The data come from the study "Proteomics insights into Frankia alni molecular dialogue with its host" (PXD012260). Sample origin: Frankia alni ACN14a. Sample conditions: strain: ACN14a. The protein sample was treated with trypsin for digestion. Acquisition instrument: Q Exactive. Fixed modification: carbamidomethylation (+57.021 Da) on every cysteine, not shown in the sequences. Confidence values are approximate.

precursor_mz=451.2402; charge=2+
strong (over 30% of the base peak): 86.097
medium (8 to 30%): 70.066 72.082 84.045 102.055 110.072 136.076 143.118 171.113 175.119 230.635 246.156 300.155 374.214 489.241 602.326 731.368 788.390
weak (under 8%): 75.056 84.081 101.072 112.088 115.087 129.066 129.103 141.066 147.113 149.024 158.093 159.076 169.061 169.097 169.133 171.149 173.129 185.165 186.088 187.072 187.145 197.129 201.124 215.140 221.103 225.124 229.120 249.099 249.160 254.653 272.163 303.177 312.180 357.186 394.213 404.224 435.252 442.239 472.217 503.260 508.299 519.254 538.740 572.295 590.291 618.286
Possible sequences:
* LGEIDQAR (0.99)
Modified residues: none; Elemental formula: C37H64N12O14; Mass error: -0.7 ppm; Share of listed intensity explained: 64%; Bonds covered: 7 of 7; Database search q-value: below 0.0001; Protein: ABC transporter ATP-binding protein (FRAAL4220, Q0RI10); Measured neutral mass: 900.466 Da; Stretches of unproven order: none
Peak identities: imm. E-H2O 84.045, imm. L/I 86.097, imm. Q 101.072, imm. E 102.055, imm. R-NH3 112.088, a2 143.118, y1-NH3 158.093, internal-GE-CO 159.076, internal-GE-H2O 169.061, b2 171.113, y1 175.119, internal-GE 187.072, internal-ID-CO 201.124, internal-ID 229.120, y2 246.156, a3 272.163, b3 300.155, y3-NH3 357.186, y3 374.214, prec-H2O²⁺ 442.239, y4-NH3 472.217, y4 489.241, y5 602.326, y6 731.368, y7 788.390